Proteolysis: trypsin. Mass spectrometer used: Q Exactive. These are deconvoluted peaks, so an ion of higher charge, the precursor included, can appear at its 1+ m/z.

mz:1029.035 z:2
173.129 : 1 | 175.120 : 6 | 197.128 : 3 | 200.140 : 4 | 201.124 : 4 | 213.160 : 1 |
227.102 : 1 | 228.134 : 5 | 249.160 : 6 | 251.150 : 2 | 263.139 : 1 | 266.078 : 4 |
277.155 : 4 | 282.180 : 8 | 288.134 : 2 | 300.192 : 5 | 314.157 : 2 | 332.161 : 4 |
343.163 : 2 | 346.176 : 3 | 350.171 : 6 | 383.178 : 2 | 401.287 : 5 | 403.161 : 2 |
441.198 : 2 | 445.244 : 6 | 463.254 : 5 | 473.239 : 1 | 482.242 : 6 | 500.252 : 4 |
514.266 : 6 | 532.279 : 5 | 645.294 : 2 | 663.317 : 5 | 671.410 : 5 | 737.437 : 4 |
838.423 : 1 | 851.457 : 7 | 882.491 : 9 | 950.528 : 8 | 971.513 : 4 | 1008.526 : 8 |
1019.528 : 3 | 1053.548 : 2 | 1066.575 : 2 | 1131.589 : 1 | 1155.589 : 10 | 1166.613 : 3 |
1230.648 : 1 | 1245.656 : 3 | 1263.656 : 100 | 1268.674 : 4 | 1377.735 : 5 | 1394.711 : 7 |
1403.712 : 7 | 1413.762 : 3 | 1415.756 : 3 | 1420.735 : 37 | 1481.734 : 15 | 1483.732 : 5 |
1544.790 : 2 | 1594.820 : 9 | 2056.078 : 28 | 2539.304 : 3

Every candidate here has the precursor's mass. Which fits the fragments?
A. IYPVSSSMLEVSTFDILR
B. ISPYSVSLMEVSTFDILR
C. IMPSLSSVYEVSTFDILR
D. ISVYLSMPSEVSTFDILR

D fits best.

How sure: 0.99
Peak assignments: y1 (175.120) | y3 (401.287) | y7 (851.457) | y8 (950.528) | y10 (1166.613) | y11 (1263.656) | y13 (1481.734) | y14 (1594.820) | b2 (201.124) | b3 (300.192) | b4 (463.254) | b13 (1394.711) | y11-H2O (1245.656) | b3-H2O (282.180) | b4-H2O (445.244) | a2 (173.129) | int. YL-CO (249.160) | int. VY (263.139) | int. YL (277.155) | int. LSM (332.161) | int. SVY (350.171)